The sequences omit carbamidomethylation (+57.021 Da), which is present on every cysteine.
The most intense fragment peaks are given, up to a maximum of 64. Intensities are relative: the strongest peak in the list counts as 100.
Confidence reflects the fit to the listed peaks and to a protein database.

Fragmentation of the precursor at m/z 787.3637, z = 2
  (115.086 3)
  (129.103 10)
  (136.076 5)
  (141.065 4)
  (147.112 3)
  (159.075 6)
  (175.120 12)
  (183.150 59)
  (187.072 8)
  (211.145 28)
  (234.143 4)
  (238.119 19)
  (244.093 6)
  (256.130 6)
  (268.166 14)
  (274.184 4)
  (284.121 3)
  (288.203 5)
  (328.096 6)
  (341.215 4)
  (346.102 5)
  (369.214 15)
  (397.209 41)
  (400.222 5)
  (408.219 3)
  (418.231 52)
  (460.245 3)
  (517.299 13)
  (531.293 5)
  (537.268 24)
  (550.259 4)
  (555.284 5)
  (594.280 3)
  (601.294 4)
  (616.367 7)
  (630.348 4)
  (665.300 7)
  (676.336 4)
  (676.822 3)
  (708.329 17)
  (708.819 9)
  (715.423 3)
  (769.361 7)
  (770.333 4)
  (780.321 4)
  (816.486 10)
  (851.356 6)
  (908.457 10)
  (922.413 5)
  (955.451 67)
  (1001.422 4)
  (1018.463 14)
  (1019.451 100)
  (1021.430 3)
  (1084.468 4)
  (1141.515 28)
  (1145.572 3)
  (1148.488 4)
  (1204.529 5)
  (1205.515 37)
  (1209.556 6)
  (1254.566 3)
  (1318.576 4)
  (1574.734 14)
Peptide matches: {"GTPIGEPAADDS[+27.9949]LM[+15.9949]R": 0.85, "anything else": 0.15}
Modified residues: formylation on S12 and oxidation on M14; Precursor error: +2.5 ppm; Intensity explained: 55%; Backbone bonds with an ion: 10 of 14; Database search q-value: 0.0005; Precursor neutral mass: 1572.713 Da; Residues the ladder does not order: G1-T2, P7-A8, S12-M14
Fragment assignments: 141.065 = b(2)-H2O, 159.075 = b(2), 175.120 = y(1), 238.119 = b(3)-H2O, 256.130 = b(3), 268.166 = int PIG, 369.214 = b(4), 397.209 = int PIGE, 408.219 = b(5)-H2O, 537.268 = b(6)-H2O, 550.259 = y(4), 555.284 = b(6), 601.294 = y(5)-CH4SO, 665.300 = y(5), 708.329 = y(13)++, 780.321 = y(6), 851.356 = y(7), 955.451 = y(9)-CH4SO, 1001.422 = y(9)-H2O, 1019.451 = y(9), 1141.515 = y(11)-CH4SO, 1148.488 = y(10), 1205.515 = y(11), 1318.576 = y(12)

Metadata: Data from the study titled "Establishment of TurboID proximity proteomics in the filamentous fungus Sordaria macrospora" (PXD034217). The sample was prepared from Sordaria macrospora. Digestion: trypsin. The instrument used was Q Exactive HF. Fragment peaks have been charge-reduced to 1+ wherever their charge could be determined.